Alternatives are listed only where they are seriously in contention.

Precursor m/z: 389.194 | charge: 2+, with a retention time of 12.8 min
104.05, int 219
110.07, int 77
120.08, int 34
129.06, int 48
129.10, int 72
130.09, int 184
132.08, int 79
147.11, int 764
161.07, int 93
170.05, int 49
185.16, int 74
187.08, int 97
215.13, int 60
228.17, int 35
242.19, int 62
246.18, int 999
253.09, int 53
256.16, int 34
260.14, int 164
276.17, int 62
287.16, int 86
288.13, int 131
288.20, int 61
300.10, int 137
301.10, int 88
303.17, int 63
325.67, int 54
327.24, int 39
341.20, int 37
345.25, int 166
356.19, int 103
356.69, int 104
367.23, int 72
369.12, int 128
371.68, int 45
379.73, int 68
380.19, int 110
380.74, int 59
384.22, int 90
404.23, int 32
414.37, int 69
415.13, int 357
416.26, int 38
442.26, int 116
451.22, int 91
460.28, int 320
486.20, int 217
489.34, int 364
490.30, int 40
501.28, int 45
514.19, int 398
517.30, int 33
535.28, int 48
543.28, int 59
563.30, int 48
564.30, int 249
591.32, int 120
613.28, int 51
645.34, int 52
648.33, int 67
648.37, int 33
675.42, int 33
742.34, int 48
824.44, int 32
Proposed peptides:
#1 EGMDVVK, very high
Modified residues: none | Chemical formula: C32H56N8O12S | Explained intensity: 53% | Bonds covered: 6 of 6 | From protein: Peptidyl-prolyl cis-trans isomerase F, mitochondrial (PPIF, P30405) | Location: 176-182 | Measured neutral mass: 776.373 Da
Fragment ions: y(1) = 147.11, y(2) = 246.18, y(3) = 345.25, y(4) = 460.28, y(5) = 591.32, y(6) = 648.33, y(1)-H2O = 129.10, y(1)-NH3 = 130.09, y(3)-H2O = 327.24, y(4)-H2O = 442.26, y(5)-H2O²⁺ = 287.16, b(3)-H2O = 300.10, b(4)-H2O = 415.13, b(5)-H2O = 514.19, precursor-H2O²⁺ = 380.19, imm. M = 104.05

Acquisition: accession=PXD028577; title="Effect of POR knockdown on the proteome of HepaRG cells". Sample species: Homo sapiens. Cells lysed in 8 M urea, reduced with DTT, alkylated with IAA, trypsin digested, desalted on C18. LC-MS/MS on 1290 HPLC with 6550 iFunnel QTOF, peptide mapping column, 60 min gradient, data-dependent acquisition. Sample conditions: strain: HepaRG; material: differentiated HepaRG cells; genotype: vector control. Proteins were digested with trypsin. The instrument used was 6550 iFunnel Q-TOF LC/MS.